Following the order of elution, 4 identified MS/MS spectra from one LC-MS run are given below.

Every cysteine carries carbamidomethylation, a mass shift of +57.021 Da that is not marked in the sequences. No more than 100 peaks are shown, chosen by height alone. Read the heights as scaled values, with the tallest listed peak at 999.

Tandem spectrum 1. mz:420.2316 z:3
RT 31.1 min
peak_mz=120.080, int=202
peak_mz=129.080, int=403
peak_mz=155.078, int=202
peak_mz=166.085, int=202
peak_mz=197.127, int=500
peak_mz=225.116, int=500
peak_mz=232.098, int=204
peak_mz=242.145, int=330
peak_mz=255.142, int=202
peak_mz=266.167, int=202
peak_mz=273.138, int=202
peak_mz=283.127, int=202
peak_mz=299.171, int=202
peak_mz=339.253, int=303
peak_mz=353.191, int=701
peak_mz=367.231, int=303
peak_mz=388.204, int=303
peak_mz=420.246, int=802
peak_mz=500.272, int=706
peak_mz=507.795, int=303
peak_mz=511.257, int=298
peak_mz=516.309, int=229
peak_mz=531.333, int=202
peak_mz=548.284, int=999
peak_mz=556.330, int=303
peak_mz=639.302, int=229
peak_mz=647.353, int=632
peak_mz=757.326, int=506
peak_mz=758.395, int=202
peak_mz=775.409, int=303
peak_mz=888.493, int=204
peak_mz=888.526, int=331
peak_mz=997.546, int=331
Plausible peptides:
  ELQLQVTYHK | high
Modifications: none
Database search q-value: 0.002
From protein: Sucrase-isomaltase, intestinal (Mgam, A0A571BF69)
Taxon: Mus musculus
Annotated peaks: 548.284: y4 | 647.353: y5 | 775.409: y6 | 388.204: y6^2 | 888.493: y7 | 758.395: y6-NH3 | 500.272: y8-NH3^2

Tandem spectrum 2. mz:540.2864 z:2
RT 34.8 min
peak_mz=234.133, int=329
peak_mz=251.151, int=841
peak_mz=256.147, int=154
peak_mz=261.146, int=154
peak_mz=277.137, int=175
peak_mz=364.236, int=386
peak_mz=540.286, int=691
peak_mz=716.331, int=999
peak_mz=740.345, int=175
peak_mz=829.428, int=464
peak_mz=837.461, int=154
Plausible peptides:
  LHIPWGDNK | high
Modifications: none
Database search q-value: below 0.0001
From protein: Guanine nucleotide-binding protein subunit alpha-13 (Gna13, P27601)
Taxon: Mus musculus
Annotated peaks: 716.331: y6 | 829.428: y7 | 251.151: b2 | 364.236: b3 | 540.286: precursor^2

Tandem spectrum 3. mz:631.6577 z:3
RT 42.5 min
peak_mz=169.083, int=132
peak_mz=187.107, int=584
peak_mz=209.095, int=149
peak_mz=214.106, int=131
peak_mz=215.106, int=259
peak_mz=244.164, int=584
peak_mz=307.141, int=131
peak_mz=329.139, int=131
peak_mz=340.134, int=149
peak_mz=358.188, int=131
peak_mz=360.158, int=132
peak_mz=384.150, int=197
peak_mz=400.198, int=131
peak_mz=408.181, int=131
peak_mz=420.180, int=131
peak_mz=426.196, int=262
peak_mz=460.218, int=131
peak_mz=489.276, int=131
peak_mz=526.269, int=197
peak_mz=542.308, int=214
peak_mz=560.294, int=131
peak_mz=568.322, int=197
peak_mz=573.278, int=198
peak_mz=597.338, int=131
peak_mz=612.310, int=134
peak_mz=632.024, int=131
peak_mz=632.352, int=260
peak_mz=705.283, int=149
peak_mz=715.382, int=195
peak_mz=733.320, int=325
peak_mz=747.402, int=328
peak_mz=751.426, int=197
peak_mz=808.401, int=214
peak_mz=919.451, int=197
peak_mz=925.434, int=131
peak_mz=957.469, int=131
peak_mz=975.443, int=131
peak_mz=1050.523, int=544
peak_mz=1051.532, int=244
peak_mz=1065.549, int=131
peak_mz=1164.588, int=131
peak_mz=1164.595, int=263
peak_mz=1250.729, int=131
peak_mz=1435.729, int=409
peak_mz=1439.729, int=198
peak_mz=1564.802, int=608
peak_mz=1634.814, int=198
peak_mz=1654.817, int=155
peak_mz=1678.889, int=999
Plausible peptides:
  DVNADTILHYHQELPK | high
Modifications: none
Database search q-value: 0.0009
From protein: Unconventional myosin-VIIb (Myo7b, Q99MZ6)
Taxon: Mus musculus
Annotated peaks: 244.164: y2 | 526.269: y8^2 | 1164.595: y9 | 747.402: y12^2 | 1564.802: y13 | 215.106: b2 | 329.139: b3 | 187.107: a2

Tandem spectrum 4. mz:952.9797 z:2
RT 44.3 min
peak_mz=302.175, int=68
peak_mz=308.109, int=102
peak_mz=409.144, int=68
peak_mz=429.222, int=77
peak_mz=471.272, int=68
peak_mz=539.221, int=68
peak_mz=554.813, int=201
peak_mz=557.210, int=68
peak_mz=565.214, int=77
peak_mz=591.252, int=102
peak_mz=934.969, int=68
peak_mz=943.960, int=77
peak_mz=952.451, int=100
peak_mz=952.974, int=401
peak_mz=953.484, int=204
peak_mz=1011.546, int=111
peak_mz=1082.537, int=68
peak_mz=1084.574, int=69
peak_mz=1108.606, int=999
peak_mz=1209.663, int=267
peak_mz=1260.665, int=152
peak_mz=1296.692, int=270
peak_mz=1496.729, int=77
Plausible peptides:
  FCTSLSTPPLQTTGPAAR | high
Modifications: only the fixed ones
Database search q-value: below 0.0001
From protein: Cubilin (Cubn, Q9JLB4)
Taxon: Mus musculus
Annotated peaks: 471.272: y5 | 1011.546: y10 | 1108.606: y11 | 554.813: y11^2 | 1209.663: y12 | 1296.692: y13 | 308.109: b2 | 591.252: b5-H2O | 943.960: precursor-H2O^2

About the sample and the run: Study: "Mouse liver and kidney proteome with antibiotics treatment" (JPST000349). organism=Mus musculus. The study asks how dysbiosis (altered gut flora, for example after antibiotic treatment) changes protein levels in mouse liver and kidney, focusing on drug-metabolizing enzymes and transporters relevant to pharmacokinetics. Liver and kidney membrane fractions (crude and plasma membrane), digested and analysed on a TripleTOF 5600 in information-dependent acquisition mode. Sample details: material: kidney. Proteins were digested with trypsin. For these measurements the instrument was TripleTOF 5600.